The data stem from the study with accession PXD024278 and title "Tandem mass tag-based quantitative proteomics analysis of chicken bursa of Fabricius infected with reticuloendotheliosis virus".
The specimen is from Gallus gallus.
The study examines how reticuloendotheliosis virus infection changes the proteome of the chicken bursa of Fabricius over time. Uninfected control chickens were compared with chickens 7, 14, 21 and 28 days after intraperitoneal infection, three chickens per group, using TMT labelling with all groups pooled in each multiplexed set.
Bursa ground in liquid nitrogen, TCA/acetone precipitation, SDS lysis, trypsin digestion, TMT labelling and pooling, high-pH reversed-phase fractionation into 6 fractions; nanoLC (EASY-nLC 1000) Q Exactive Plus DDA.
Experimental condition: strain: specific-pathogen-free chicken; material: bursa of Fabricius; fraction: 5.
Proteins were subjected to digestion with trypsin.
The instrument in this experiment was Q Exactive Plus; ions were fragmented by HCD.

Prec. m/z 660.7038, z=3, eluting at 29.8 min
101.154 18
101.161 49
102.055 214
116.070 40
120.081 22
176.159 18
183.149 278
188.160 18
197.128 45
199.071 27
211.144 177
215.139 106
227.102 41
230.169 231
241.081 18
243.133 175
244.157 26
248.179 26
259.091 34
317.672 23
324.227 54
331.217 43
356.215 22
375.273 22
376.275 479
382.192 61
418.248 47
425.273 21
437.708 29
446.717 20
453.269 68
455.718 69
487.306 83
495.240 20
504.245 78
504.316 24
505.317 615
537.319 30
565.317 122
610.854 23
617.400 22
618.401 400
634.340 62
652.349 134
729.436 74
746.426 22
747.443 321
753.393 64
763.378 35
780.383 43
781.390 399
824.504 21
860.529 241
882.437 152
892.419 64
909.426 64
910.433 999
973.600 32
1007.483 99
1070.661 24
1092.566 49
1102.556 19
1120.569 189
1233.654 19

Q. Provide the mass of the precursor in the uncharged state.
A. The m/z less the proton mass (1.00728), all multiplied by 3, is 1979.090 Da.

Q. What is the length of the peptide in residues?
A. 13 residues long.

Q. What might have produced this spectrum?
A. (+229.16)-TSFSEEPILELEK(+229.16)
Match confidence: 0.99

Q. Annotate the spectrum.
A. 102.055 [imm(E)]; 120.081 [imm(F)]; 183.149 [internal PI-CO]; 211.144 [internal PI]; 215.139 [internal LE-CO]; 227.102 [internal EP]; 230.169 [intact tag]; 241.081 [internal EE-H2O]; 243.133 [internal LE]; 244.157 [y(2)-H2O^2]; 259.091 [internal EE]; 324.227 [internal PIL]; 331.217 [b(1)]; 356.215 [internal ILE]; 376.275 [y(1)]; 418.248 [b(2)]; 453.269 [internal EPIL]; 487.306 [y(6)^2]; 505.317 [y(2)]; 537.319 [a(3)]; 565.317 [b(3)]; 618.401 [y(3)]; 634.340 [b(4)-H2O]; 652.349 [b(4)]; 729.436 [y(4)-H2O]; 747.443 [y(4)]; 753.393 [a(5)]; 763.378 [b(5)-H2O]; 781.390 [b(5)]; 860.529 [y(5)]; 882.437 [a(6)]; 892.419 [b(6)-H2O]; 910.433 [b(6)]; 1007.483 [b(7)]; 1070.661 [y(7)]; 1102.556 [b(8)-H2O]; 1120.569 [b(8)]; 1233.654 [b(9)]